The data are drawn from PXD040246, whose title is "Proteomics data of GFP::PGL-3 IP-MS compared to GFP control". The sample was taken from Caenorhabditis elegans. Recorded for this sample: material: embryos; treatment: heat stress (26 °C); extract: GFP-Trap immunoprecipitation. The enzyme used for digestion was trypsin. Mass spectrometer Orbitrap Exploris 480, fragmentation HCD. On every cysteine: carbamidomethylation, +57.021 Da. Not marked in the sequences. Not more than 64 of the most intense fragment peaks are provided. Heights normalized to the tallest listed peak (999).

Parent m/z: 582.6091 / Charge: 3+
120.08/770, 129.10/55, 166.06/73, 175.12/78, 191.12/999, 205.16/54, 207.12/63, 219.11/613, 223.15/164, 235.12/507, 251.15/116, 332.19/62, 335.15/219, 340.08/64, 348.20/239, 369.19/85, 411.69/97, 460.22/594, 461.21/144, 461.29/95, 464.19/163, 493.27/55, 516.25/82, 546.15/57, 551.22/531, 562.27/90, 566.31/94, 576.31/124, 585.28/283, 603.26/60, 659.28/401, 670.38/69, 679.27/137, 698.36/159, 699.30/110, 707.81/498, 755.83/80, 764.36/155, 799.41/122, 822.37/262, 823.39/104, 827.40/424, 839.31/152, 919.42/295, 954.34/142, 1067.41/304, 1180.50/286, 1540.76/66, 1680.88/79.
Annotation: 175.12 (y1), 335.15 (y2), 464.19 (y3), 551.22 (y4), 679.27 (y5), 839.31 (y6), 954.34 (y7), 1067.41 (y8), 1180.50 (y9), 659.28 (y10^2+), 707.81 (y11^2+), 764.36 (y12^2+), 219.11 (b2), 332.19 (b3), 566.31 (b5), 699.30 (y11-17^2+), 755.83 (y12-17^2+), 191.12 (a2), 207.12 (int PH-28), 223.15 (int HI-28), 235.12 (int PH), 251.15 (int HI), 348.20 (int LPH), 461.29 (int LPHI), 576.31 (int PHILD), 120.08 (imm. F)
Peptide call: AFLPHILDCQSECR
Confidence in the match: 99%
Modifications: only the fixed ones; Chemical formula: C74H116N22O23S2; Precursor mass error: +1.7 ppm; Intensity explained: 68%; Bond coverage: 12 of 13; Protein match: Protein disulfide-isomerase A6 homolog (pdi-6, Q11067); Species: Caenorhabditis elegans; Specificity: one end was not made by the enzyme